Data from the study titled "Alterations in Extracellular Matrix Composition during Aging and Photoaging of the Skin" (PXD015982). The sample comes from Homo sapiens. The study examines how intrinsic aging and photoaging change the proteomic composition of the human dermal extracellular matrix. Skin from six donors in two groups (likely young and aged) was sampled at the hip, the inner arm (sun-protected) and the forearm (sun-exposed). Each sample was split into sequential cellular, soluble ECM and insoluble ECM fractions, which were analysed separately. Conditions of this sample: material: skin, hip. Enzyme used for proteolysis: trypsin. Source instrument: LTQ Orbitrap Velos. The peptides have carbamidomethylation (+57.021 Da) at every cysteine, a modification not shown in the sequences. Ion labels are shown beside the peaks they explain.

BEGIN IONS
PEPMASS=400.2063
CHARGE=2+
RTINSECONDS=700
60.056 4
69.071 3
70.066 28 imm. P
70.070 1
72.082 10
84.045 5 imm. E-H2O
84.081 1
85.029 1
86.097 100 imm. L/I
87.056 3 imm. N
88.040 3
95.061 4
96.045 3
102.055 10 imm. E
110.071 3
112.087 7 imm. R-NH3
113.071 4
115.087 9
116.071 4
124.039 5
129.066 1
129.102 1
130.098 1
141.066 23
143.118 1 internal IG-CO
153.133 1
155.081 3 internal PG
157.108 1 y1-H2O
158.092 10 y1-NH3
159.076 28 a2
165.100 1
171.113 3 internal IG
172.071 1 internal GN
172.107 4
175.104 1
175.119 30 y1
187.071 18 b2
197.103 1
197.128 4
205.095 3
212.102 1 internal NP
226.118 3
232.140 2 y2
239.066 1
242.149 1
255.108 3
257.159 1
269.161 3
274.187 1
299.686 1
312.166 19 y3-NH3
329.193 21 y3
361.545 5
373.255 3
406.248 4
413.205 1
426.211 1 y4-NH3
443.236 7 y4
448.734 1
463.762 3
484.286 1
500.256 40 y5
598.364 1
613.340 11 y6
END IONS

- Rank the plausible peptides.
  GEIGNPGR, confident, 99%

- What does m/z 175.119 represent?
  The peak at m/z 175.119 comes from y1, that is, the last residue (R), charge 1+.